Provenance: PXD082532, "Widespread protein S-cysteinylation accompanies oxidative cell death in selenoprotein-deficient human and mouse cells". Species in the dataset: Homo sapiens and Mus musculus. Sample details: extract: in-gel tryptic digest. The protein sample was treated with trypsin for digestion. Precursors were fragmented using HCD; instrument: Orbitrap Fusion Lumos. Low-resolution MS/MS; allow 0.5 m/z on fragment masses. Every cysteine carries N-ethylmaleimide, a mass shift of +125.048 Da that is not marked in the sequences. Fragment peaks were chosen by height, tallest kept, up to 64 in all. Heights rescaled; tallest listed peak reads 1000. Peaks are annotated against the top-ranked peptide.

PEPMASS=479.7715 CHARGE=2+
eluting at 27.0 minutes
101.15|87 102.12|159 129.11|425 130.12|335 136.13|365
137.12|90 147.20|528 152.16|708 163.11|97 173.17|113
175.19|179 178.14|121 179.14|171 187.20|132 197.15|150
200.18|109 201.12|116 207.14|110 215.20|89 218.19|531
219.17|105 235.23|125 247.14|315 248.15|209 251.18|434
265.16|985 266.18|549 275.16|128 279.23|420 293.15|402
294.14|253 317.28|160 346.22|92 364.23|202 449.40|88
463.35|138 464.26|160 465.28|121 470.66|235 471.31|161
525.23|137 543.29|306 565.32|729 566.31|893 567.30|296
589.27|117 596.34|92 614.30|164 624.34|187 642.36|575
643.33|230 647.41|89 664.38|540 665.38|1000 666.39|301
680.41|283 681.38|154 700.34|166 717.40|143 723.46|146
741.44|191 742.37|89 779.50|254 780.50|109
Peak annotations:
147.20 → y1+
218.19 → y2+
317.28 → y3+
680.41 → y6+
779.50 → y7+
279.23 → b2+
543.29 → b4+
642.36 → b5+
741.44 → b6+
129.11 → y1-H2O+
200.18 → y2-H2O+
201.12 → y2-NH3+
525.23 → b4-H2O+
624.34 → b5-H2O+
723.46 → b6-H2O+
152.16 → a1+
251.18 → a2+
136.13 → imm(Y)
643.33 → b5+ isotope
681.38 → y6+ isotope
742.37 → b6+ isotope
780.50 → y7+ isotope
Putative peptide: (+42.01)-HVTYVVAK
Certainty: 50%
Precursor neutral mass: 957.528 Da